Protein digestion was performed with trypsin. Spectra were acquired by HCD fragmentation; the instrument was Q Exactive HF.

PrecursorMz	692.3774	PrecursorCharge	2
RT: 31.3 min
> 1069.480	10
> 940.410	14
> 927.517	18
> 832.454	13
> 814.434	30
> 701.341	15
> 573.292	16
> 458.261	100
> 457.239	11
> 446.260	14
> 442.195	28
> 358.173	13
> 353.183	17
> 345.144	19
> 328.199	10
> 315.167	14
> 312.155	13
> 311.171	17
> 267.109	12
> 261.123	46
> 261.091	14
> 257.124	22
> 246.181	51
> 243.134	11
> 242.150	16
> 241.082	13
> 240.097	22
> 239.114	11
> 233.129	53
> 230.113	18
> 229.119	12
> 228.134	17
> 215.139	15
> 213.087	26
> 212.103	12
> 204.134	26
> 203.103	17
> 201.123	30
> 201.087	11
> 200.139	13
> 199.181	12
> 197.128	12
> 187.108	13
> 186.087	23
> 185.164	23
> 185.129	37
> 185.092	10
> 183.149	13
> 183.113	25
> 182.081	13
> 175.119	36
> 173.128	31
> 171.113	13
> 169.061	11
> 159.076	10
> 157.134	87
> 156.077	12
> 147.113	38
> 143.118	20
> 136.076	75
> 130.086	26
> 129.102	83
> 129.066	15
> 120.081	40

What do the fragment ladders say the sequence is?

The precursor ion at m/z 692.3774 carries charge 2+, so its neutral mass is 1382.740 Da.

The y ions, taken from the C-terminus, build up from water plus a proton (19.018):
y1 147.113: +128.095 = K
y2 246.181: +99.068 = V
y4 458.261: +212.080 = possibly D + P (order not shown)
y5 573.292: +115.031 = D
y6 701.341: +128.049 = Q
y7 814.434: +113.093 = L/I
y8 927.517: +113.083 = L/I
MH+ - last y ion: 456.23 = a gap (residues unknown)

b series, N-terminal end first, starting from the mass of a proton (1.007):
b2 201.123: +200.116 = possibly L/I + S, or T + V (order not shown)
b4 457.239: +256.116 = a mass that would fit Q + Q

Reading, N- to C-terminus: (200.116 Da)(256.116 Da)LLQD(212.080 Da)VK (unresolved stretches are given as masses). Mass does not tell L from I, so L stands for either.

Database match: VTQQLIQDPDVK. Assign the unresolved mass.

Gap 200.116 -> VT (200.116)
Gap 256.116 -> QQ (256.117)
Gap 212.080 -> PD (212.080)
Calculated mass 1382.741 Da; observed 1382.740 Da.

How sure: 0.99
Fragment ions:
129.102	y1-H2O
130.086	y1-NH3
147.113	y1
173.128	a2
183.113	b2-H2O
201.123	b2
246.181	y2
311.171	b3-H2O
312.155	b3-NH3
358.173	TQQ internal
457.239	b4
458.261	y4
573.292	y5
701.341	y6
814.434	y7
927.517	y8